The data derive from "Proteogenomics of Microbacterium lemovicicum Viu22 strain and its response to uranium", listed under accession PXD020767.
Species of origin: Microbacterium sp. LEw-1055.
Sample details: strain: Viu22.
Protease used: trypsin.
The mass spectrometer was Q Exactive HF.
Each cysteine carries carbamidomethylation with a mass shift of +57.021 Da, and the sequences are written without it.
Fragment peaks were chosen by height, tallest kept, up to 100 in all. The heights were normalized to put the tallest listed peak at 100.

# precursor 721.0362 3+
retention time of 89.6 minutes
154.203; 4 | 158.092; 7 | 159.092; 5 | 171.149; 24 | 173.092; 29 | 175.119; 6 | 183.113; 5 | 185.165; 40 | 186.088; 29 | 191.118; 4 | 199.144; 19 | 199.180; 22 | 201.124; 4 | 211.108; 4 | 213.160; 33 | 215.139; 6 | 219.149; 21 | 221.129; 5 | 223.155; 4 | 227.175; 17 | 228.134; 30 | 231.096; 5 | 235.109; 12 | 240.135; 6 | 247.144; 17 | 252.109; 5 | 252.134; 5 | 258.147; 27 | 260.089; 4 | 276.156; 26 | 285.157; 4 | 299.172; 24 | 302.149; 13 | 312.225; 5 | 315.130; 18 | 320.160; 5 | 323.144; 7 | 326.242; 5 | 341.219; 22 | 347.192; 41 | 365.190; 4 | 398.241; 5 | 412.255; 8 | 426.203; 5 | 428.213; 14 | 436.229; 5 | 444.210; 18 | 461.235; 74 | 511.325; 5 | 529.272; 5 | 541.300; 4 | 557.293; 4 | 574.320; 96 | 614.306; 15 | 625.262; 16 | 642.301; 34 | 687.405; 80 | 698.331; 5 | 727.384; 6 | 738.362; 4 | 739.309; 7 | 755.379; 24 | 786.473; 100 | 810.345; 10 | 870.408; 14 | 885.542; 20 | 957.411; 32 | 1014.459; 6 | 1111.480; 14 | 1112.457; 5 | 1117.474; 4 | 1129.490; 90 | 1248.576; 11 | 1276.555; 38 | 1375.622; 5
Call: ATFANHIDSGDFVVIINAEK (confidence 99%)
Modified residues: none | Elemental formula: C97H149N25O31 | Calculated mass: 2160.0851 Da | Mass error: +0.8 ppm | Matched intensity: 87% | Bond coverage: 14 of 19 | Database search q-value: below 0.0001 | Measured neutral mass: 2160.087 Da | Order not fixed by the main ion series: A1-T2, A4-H6, S9-G10, E19-K20
Labelled peaks: 276.16 -> y2 | 347.19 -> y3 | 461.24 -> y4 | 574.32 -> y5 | 687.41 -> y6 | 786.47 -> y7 | 885.54 -> y8 | 173.09 -> b2 | 320.16 -> b3 | 642.30 -> b6 | 755.38 -> b7 | 870.41 -> b8 | 1014.46 -> b10 | 1129.49 -> b11 | 1276.56 -> b12 | 1375.62 -> b13 | 258.15 -> y2-18 | 444.21 -> y4-17 | 557.29 -> y5-17 | 302.15 -> b3-18 | 625.26 -> b6-17 | 738.36 -> b7-17 | 1111.48 -> b11-18 | 1112.46 -> b11-17 | 614.31 -> a6 | 727.38 -> a7 | 158.09 -> int. AN-28 | 171.15 -> int. VV-28 | 185.17 -> int. VI-28 | 186.09 -> int. AN | 199.14 -> int. VV | 199.18 -> int. II-28 | 213.16 -> int. VI | 219.15 -> int. FV-28 | 227.18 -> int. II | 228.13 -> int. IN | 247.14 -> int. FV | 252.11 -> int. NH | 260.09 -> int. DSG | 299.17 -> int. INA | 315.13 -> int. NAE | 323.14 -> int. ANH | 326.24 -> int. VII | 341.22 -> int. IIN | 365.19 -> int. NHI | 412.26 -> int. IINA | 428.21 -> int. INAE | 436.23 -> int. ANHI